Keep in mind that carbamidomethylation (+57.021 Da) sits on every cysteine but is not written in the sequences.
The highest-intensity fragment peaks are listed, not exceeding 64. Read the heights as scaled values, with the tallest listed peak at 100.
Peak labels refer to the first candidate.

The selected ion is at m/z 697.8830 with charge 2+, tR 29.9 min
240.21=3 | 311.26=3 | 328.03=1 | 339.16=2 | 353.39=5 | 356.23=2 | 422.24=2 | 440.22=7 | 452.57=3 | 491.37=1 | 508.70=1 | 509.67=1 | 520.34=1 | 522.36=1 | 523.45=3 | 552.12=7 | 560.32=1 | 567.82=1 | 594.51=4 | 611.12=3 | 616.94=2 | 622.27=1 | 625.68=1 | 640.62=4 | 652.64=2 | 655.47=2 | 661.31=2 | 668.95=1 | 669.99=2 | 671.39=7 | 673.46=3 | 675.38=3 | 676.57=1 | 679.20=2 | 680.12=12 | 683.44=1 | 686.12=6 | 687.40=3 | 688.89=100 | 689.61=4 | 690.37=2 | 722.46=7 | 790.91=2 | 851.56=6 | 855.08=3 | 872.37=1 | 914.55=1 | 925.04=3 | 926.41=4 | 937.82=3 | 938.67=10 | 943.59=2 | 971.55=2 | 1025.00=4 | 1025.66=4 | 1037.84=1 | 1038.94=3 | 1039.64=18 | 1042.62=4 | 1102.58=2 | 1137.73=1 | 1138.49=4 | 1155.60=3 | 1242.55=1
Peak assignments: 240.21 y2; 353.39 y3; 356.23 b4; 440.22 b5-NH3; 452.57 y4; 523.45 y5; 594.51 y6; 673.46 b7; 688.89 p-H2O^2; 722.46 y7; 851.56 y8; 926.41 b10-NH3; 938.67 y9; 1025.66 b11-NH3; 1039.64 y10; 1042.62 b11; 1155.60 b12
Shortlist:
* QGGITSEQAAVISK[Label:13C(6)]	99%
PTMs: a heavy SILAC label on K14
Elemental formula: C52[13C]6H101N17O22
Mass error: +0.4 ppm

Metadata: Organism of origin: Mus musculus. Recorded for this sample: strain: TtT/GF; material: cultured cells; silac mix: vehicle (light) and TGFβ (heavy); fraction: fraction 10. The peptides result from digestion with trypsin. The peptides were measured on LTQ Orbitrap. Fragment tolerance: 0.5 m/z.